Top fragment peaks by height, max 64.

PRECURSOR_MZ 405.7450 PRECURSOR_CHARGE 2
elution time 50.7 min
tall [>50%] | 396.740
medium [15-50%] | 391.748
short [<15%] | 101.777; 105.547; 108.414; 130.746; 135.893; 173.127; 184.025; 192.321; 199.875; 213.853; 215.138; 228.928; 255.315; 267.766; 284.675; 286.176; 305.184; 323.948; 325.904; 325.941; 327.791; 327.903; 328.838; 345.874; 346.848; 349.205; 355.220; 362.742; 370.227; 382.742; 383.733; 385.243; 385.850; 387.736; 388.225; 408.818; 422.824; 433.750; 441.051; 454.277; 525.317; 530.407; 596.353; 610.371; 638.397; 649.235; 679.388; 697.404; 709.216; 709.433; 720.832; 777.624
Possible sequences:
1) LTAAGHKL [firm, 98%]
Chemical formula: C36H63N11O10
Matched intensity: 47%
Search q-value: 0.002
Residues the ladder does not order: G5-K7
Peak identities: {"y4+": 454.277, "y5+": 525.317, "y6+": 596.353, "y7+": 697.404, "y7++": 349.205, "b2+": 215.138, "b3+": 286.176, "b7+": 679.388, "parent-H2O++": 396.740}

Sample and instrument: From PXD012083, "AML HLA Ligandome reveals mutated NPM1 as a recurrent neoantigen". Sample species: Homo sapiens. Recorded for this sample: material: peripheral blood mononuclear cells; clinical group: acute myeloid leukemia; extract: HLA-bound peptides (immunoprecipitation). The samples were not digested with a protease. Ions fragmented via CID.